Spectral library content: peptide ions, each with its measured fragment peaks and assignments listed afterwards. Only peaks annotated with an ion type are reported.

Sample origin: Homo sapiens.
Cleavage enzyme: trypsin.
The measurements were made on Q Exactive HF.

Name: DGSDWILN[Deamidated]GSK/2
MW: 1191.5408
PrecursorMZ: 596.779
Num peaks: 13
129.102 50 y1-H2O
145.061 26 a2
147.113 23 y1
159.092 59 imm W
173.056 46 b2
234.145 14 y2
242.076 26 b3-H2O
291.166 63 y3
302.112 17 int. DW
406.193 100 y4
519.276 82 y5
632.359 49 y6
818.445 27 y7
Est. probability: 99%